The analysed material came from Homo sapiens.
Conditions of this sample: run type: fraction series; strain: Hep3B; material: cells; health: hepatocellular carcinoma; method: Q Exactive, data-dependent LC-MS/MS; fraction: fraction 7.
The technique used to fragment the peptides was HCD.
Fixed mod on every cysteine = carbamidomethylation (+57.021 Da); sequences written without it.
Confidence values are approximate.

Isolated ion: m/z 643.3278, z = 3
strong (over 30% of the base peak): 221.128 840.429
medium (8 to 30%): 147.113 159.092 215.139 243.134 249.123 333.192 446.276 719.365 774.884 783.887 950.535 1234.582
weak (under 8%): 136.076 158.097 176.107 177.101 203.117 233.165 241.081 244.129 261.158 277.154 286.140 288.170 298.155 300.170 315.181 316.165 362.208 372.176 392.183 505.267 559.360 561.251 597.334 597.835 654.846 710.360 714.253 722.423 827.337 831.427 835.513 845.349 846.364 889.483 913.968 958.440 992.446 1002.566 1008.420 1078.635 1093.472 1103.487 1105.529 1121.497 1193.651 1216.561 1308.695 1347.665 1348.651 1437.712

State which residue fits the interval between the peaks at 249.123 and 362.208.
It works out to 113.085, which fits leucine or isoleucine (L/I) (residue mass 113.084).

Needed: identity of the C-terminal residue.
K, lysine.

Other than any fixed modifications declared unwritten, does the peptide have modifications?
Nope.

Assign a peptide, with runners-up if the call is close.
TFLEEDDKDLYILWK
Posterior probability: 0.99

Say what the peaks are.
147.113 y1 +K, 333.192 y2 +W, 446.276 y3 +L, 559.360 y4 +I, 722.423 y5 +Y, 835.513 y6 +L, 950.535 y7 +D, 1078.635 y8 +K, 1193.651 y9 +D, 597.334 y9^2+, 1308.695 y10 +D, 654.846 y10^2+, 719.365 y11^2+ +E, 783.887 y12^2+ +E, 840.429 y13^2+ +L, 913.968 y14^2+ +F, 249.123 b2 +TF, 362.208 b3 +L, 1093.472 b9, 315.181 y2-H2O, 316.165 y2-NH3, 710.360 y11-H2O^2+, 774.884 y12-H2O^2+, 831.427 y13-H2O^2+, 221.128 a2, 215.139 internal-LE-CO, 233.165 internal-FL-CO, 243.134 internal-LE, 244.129 internal-DK, 261.158 internal-FL, 277.154 internal-LY, 300.170 internal-LW, 372.176 internal-LEE, 392.183 internal-DLY, 505.267 internal-DLYI, 136.076 imm. Y, 159.092 imm. W, 597.835 y9^2+ M+1